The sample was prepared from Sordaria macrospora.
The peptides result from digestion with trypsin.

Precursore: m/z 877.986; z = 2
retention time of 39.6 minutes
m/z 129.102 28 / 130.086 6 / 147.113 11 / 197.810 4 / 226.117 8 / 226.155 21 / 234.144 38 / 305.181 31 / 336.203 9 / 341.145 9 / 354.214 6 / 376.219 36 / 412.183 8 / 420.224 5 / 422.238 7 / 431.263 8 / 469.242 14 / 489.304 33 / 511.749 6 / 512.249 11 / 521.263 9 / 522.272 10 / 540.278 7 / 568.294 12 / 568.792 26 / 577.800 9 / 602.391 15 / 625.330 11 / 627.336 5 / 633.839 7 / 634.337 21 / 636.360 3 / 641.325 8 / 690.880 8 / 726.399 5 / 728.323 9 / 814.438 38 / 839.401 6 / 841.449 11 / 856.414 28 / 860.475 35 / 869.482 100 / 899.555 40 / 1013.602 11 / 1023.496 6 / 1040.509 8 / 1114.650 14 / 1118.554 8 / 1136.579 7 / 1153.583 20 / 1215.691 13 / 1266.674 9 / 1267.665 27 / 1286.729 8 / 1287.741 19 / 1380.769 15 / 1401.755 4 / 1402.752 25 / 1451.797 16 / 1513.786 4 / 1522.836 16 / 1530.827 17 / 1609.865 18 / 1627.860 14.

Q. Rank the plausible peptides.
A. KPQDATTNPSLILAASK (very strong)

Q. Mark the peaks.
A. 147.113 is y1 | 234.144 is y2 | 305.181 is y3 | 376.219 is y4 | 489.304 is y5 | 602.391 is y6 | 899.555 is y9 | 1013.602 is y10 | 1114.650 is y11 | 1215.691 is y12 | 1286.729 is y13 | 1401.755 is y14 | 226.155 is b2 | 354.214 is b3 | 469.242 is b4 | 540.278 is b5 | 641.325 is b6 | 856.414 is b8 | 1040.509 is b10 | 1153.583 is b11 | 1266.674 is b12 | 633.839 is b12^2+ | 129.102 is y1-H2O | 130.086 is y1-NH3 | 336.203 is b3-H2O | 522.272 is b5-H2O | 511.749 is b10-H2O^2+ | 568.294 is b11-H2O^2+ | 625.330 is b12-NH3^2+ | 869.482 is prec-NH3^2+ | 226.117 is int. PQ | 341.145 is int. PQD | 412.183 is int. PQDA

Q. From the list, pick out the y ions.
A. y1, y2, y3, y4, y5, y6, y9, y10, y11, y12, y13 and y14.

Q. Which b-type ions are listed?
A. b2, b3, b4, b5, b6, b8, b10, b11 and b12.

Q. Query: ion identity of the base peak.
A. The signal at m/z 869.482 is annotated prec-NH3^2+: the whole peptide after loss of ammonia.